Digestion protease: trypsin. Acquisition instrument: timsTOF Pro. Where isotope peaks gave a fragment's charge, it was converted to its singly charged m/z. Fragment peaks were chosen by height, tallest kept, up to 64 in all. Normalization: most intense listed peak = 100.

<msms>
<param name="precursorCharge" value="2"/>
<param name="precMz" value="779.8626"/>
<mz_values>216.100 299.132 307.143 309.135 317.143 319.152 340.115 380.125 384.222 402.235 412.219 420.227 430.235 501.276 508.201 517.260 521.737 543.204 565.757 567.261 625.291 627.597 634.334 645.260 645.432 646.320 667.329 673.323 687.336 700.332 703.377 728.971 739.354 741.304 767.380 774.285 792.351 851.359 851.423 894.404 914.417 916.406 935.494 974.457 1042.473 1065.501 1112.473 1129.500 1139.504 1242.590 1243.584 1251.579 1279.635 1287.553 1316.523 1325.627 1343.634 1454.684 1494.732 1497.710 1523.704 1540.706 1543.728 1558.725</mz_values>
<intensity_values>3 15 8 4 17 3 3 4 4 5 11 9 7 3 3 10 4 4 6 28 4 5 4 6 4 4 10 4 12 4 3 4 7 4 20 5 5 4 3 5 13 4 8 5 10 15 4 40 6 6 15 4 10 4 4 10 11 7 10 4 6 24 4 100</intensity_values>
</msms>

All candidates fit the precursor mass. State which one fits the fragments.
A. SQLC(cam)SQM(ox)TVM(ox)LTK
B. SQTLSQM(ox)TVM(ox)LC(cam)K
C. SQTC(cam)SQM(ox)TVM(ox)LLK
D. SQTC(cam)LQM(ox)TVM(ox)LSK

Option B.

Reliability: very high, 99%
Labelled peaks: 216.100 b2; 299.132 b3-H2O; 307.143 y2; 317.143 b3; 402.235 a4; 412.219 b4-H2O; 420.227 y3; 430.235 b4; 517.260 b5; 521.737 y8++; 567.261 y4; 703.377 y6-CH4SO; 767.380 y6; 792.351 b7; 914.417 y7; 974.457 b9-H2O; 1042.473 y8; 1065.501 y9-CH4SO; 1112.473 y9-NH3; 1129.500 y9; 1139.504 b10; 1242.590 y10; 1279.635 y11-CH4SO; 1325.627 y11-H2O; 1343.634 y11; 1454.684 y12-NH3; 1558.725 p